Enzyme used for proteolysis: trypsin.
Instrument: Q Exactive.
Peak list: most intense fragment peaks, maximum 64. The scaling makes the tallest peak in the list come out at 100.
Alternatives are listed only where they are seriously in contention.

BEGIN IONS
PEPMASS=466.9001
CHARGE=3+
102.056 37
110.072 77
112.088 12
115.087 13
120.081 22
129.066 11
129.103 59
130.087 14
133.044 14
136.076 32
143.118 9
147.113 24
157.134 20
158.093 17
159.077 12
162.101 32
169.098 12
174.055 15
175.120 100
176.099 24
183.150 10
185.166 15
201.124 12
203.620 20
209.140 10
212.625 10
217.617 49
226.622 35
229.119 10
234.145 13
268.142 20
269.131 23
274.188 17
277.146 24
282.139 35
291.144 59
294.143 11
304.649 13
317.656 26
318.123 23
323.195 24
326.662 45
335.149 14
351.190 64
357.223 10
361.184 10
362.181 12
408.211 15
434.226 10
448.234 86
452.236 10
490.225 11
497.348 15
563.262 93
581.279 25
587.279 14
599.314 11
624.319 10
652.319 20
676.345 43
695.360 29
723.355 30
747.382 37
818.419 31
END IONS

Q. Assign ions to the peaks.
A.
y1 +R	175.120
y2 +C(+57.02)	335.149
y3 +L	448.234
y4 +D	563.262
y5 +I	676.345
y6 +A	747.382
y7 +A	818.419
b3 +RGH	351.190
b3 2+	176.099
b4 +T	452.236
b4 2+	226.622
b5 +E	581.279
b5 2+	291.144
b6 +A	652.319
b6 2+	326.662
b7 +A	723.355
b7 2+	362.181
y1-NH3	158.093
y2-NH3	318.123
b4-H2O	434.226
b4-H2O 2+	217.617
b6-H2O 2+	317.656
a3	323.195
a6	624.319
a7	695.360
int ID-CO	201.124
int ID	229.119
imm(E)	102.056
imm(H)	110.072
imm(R-NH3)	112.088
imm(C(cam))	133.044

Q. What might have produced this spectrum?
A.
  RGHTEAAIDLC(+57.02)R [0.99]

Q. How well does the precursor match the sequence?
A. The error is -3.5 ppm relative to the theoretical m/z of 466.9017.

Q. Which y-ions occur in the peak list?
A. y1, y2, y3, y4, y5, y6 and y7.